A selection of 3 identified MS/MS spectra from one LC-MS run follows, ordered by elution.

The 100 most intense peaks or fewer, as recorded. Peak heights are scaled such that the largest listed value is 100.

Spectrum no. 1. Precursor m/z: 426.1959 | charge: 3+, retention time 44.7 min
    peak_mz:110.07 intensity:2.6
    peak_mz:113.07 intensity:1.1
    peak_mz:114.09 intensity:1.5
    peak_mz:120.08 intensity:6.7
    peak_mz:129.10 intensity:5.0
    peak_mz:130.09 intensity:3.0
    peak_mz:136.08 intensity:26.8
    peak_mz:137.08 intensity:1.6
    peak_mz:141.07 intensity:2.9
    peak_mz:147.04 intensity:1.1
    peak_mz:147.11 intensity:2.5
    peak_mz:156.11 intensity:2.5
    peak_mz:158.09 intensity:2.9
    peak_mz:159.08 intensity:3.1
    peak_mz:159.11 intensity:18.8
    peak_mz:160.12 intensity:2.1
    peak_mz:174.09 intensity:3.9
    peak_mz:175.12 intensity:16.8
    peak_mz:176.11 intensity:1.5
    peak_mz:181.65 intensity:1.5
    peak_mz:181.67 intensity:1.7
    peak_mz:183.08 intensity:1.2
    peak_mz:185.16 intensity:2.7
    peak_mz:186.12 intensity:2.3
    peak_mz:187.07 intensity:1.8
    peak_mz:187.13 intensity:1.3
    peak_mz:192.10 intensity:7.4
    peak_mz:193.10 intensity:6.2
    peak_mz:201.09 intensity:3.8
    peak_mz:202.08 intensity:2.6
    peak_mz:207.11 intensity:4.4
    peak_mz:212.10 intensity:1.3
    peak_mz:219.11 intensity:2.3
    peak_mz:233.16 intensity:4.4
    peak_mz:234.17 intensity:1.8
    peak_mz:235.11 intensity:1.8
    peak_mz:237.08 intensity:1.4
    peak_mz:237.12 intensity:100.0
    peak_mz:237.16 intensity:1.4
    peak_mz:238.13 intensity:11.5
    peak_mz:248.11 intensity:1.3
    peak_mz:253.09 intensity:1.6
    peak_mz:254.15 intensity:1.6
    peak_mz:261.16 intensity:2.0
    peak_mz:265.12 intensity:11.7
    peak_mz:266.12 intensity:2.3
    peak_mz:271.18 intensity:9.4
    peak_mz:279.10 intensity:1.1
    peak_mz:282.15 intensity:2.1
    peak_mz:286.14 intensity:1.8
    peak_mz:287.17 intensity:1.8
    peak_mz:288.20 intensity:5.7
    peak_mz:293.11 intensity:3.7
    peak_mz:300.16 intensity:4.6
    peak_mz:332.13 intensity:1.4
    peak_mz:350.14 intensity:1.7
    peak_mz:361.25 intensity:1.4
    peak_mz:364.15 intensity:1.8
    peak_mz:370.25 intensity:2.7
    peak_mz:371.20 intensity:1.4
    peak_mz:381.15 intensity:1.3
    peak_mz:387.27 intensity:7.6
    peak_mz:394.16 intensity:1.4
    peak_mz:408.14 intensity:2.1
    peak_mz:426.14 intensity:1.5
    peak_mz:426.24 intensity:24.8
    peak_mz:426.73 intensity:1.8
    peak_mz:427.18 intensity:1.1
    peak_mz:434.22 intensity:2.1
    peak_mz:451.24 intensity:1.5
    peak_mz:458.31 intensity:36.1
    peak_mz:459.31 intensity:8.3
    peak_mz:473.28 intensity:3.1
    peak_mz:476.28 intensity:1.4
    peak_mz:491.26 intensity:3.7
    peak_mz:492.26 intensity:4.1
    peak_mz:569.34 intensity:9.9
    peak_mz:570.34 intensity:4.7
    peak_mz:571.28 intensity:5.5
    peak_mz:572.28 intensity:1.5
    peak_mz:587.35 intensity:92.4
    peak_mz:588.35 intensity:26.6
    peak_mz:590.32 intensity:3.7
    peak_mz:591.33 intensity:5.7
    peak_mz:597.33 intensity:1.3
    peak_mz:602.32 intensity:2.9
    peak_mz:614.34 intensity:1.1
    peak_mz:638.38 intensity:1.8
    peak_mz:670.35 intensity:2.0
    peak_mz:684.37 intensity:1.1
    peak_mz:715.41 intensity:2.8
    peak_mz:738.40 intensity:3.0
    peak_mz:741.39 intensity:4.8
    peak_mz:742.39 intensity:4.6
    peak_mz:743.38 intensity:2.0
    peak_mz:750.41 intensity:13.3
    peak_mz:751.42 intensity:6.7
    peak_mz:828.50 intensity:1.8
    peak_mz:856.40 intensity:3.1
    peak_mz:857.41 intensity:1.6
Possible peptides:
- ADAYDAVHQMR [90%]
Interpreted peaks: 110.07 imm H; 136.08 imm Y; 137.08 imm Y M+1; 158.09 y1-NH3+; 159.08 a2+; 175.12 y1+; 187.07 b2+; 286.14 y4++; 371.20 y6++; 434.22 y3+; 571.28 y4+; 572.28 y4+ M+1; 670.35 y5+; 741.39 y6+; 742.39 y6+ M+1; 856.40 y7+; 857.41 y7+ M+1
Probably co-isolated: TYEAVIR, 2+, precursor 426.23. Ions: 265.12 b2+; 288.20 y2+; 387.27 y3+; 394.16 b3+; 458.31 y4+; 587.35 y5+; 750.41 y6+

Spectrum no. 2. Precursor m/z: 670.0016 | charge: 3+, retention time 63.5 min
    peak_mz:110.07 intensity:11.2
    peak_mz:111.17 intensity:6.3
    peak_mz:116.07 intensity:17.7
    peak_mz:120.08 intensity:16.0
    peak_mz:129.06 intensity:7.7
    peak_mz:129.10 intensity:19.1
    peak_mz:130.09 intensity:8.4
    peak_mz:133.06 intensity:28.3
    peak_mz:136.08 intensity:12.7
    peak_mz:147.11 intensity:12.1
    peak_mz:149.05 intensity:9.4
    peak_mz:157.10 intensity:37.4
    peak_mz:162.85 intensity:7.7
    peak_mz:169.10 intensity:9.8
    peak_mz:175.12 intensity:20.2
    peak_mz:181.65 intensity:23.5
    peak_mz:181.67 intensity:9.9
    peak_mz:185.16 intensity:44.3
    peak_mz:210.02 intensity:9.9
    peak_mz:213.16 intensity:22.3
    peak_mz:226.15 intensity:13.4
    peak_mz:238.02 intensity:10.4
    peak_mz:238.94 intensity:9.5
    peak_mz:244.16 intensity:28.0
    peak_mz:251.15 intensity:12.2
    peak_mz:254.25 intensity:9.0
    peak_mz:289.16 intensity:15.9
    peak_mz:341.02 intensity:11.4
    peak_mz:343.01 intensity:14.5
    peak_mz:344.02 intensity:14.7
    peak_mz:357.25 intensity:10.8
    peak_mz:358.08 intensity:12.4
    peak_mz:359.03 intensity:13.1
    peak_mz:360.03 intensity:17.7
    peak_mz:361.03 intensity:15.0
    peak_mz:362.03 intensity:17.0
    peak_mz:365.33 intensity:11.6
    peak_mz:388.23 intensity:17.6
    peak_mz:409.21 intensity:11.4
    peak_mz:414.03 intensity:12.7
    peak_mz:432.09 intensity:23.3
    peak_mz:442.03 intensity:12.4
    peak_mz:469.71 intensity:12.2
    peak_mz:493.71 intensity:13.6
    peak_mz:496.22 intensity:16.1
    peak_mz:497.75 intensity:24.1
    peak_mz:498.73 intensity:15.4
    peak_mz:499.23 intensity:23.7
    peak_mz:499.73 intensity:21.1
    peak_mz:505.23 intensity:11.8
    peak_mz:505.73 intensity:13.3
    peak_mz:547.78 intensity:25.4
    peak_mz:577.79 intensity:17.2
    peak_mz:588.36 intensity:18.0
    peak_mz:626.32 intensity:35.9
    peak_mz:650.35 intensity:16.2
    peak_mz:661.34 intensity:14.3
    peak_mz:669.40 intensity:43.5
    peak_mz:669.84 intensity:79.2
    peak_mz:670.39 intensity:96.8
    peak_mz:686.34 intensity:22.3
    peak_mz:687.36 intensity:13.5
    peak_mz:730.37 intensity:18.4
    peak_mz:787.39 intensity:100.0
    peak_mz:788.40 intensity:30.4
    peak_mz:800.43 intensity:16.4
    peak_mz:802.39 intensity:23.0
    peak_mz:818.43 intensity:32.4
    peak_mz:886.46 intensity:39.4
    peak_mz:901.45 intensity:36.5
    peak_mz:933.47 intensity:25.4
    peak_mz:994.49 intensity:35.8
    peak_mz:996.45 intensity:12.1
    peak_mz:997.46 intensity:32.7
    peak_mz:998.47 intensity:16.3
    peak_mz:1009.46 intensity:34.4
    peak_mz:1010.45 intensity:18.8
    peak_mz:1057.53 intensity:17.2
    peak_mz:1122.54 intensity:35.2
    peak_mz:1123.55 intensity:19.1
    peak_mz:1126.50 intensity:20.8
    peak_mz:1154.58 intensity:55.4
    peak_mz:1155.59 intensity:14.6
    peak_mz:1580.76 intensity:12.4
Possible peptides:
- APGSMHAGVGSGLVGDTVGNPK [90%]
Interpreted peaks: 110.07 imm H; 129.10 y1-H2O+; 130.09 y1-NH3+; 147.11 y1+; 169.10 b2+; 226.15 y2-H2O+; 244.16 y2+; 496.22 b12-H2O++; 505.23 b12++; 505.73 b12++ M+1; 650.35 y14++; 730.37 y7+; 787.39 y8+; 788.40 y8+ M+1; 886.46 y9+; 1009.46 b12+; 1122.54 b13+; 1123.55 b13+ M+1

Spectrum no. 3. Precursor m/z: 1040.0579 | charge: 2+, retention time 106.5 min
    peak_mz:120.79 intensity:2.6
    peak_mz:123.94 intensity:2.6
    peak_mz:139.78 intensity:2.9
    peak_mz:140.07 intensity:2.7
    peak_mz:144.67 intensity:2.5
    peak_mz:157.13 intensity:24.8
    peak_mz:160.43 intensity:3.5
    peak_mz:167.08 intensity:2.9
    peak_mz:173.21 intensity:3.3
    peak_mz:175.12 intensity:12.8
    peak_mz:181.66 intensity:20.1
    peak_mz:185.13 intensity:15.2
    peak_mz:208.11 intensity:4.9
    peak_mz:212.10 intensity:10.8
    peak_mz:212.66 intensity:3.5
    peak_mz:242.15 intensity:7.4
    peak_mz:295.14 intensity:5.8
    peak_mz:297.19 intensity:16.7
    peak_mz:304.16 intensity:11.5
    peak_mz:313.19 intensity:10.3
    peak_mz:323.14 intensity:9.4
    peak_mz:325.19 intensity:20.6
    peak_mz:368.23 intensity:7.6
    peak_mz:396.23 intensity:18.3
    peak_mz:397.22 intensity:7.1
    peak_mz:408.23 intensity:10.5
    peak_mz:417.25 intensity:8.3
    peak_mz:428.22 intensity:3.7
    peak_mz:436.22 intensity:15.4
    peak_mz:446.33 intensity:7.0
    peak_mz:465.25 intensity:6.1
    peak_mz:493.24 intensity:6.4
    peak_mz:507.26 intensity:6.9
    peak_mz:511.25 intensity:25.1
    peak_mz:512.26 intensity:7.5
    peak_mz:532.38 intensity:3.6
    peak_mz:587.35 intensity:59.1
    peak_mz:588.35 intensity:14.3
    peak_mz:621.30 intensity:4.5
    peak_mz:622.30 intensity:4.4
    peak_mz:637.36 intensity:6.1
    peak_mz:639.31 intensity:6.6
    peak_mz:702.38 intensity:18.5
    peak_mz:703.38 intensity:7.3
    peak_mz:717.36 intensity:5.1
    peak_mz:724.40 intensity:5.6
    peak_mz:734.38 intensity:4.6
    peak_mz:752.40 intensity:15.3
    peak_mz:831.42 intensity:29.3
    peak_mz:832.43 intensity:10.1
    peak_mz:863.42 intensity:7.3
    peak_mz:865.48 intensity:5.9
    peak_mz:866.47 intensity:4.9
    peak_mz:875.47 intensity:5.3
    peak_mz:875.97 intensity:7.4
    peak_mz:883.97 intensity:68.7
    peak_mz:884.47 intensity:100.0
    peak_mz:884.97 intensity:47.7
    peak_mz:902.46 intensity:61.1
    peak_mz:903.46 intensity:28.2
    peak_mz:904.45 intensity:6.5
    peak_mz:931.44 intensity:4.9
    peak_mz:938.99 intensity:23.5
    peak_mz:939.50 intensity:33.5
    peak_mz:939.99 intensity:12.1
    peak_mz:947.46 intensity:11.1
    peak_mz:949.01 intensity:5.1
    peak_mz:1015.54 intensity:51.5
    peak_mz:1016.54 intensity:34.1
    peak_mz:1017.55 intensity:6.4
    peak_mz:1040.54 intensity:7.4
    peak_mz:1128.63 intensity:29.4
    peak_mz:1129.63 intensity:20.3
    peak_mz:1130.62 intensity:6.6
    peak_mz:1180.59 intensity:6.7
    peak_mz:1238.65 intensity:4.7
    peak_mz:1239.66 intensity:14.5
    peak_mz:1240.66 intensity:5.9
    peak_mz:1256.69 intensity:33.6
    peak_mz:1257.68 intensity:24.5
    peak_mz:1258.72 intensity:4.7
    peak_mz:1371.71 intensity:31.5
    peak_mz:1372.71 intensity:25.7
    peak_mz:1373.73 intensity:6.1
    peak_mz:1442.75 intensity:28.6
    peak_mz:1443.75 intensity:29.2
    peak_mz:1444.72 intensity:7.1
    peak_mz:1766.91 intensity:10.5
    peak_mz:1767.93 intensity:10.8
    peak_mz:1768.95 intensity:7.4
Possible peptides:
- ALQPGGLADQLLAEDGLIER [99%]
Interpreted peaks: 157.13 a2+; 175.12 y1+; 185.13 b2+; 212.10 int(PGG); 242.15 int(LQ); 304.16 y2+; 313.19 b3+; 325.19 int(PGGL); 396.23 int(LQPG); 417.25 y3+; 428.22 int(LADQ); 507.26 b6-NH3+; 511.25 int(PGGLAD); 512.26 int(PGGLAD) M+1; 587.35 y5+; 588.35 y5+ M+1; 637.36 b7+; 702.38 y6+; 831.42 y7+; 832.43 y7+ M+1; 883.97 y17++; 884.47 y17++ M+1; 884.97 y17++ M+2; 902.46 y8+; 903.46 y8+ M+1; 938.99 y18-H2O++; 939.50 y18-H2O++ M+1; 939.99 y18-H2O++ M+2; 1015.54 y9+; 1016.54 y9+ M+1; 1017.55 y9+ M+2; 1128.63 y10+; 1129.63 y10+ M+1; 1239.66 y11-NH3+; 1240.66 y11-NH3+ M+1; 1256.69 y11+; 1257.68 y11+ M+1; 1371.71 y12+; 1372.71 y12+ M+1; 1373.73 y12+ M+2; 1442.75 y13+; 1443.75 y13+ M+1; 1766.91 y17+

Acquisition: This one is from Mycobacterium tuberculosis H37Rv. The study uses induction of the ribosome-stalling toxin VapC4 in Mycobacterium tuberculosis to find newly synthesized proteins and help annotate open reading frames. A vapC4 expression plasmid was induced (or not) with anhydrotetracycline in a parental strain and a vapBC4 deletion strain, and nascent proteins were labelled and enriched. Proteolytic enzyme: trypsin. Instrument of acquisition: Orbitrap Eclipse.